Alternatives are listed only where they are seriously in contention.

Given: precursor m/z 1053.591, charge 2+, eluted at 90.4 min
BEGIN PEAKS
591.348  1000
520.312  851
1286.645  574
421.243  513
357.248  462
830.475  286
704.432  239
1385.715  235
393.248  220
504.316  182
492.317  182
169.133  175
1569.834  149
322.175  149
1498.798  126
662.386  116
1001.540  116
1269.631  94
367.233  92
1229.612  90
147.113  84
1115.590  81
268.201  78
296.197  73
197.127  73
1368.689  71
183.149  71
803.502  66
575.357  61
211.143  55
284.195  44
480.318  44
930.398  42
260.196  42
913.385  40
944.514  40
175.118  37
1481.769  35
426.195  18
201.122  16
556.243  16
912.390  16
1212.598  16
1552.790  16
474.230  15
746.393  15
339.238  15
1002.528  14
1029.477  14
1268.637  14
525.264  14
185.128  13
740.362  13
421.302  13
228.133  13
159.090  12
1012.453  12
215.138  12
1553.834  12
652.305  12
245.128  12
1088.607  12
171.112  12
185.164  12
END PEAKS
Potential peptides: {"QLPVVALVGNNGNPASAFPLK": 0.99}
Modifications: none
Matched intensity: 87%
Bond coverage: 14 of 20
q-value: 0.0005
From protein: Frustulin 3 (Fru3, B7FWP1)
Protein positions: 46-66
Neutral mass: 2105.167 Da
Termini: one end was not made by the enzyme
Peak annotations: 147.11: y1, 169.13: internal PV-CO, 171.11: internal VA, 183.15: internal LP-CO, 185.13: internal AL, 197.13: internal PV, 211.14: internal LP, 245.13: internal FP, 260.20: y2, 284.20: internal VAL, 296.20: internal PVV, 322.18: b3-NH3, 339.24: y3-H2O, 357.25: y3, 367.23: internal PVVA, 421.24: b4-NH3, 474.23: internal PASAF, 480.32: internal PVVAL, 504.32: y4, 520.31: b5-NH3, 575.36: y5, 591.35: b6-NH3, 662.39: y6, 704.43: b7-NH3, 803.50: b8-NH3, 830.48: y8, 944.51: y9, 1001.54: y10, 1088.61: b11-NH3, 1115.59: y11, 1212.60: y12-NH3, 1268.64: y13-H2O, 1269.63: y13-NH3, 1286.65: y13, 1368.69: y14-NH3, 1385.72: y14, 1481.77: y15-NH3, 1498.80: y15, 1569.83: y16

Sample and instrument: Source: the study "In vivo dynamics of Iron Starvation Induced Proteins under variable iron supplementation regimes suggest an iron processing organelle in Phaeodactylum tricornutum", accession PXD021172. Biological source: Phaeodactylum tricornutum. The sample: material: cells. Proteins were digested with trypsin. Which instrument? Q Exactive Plus.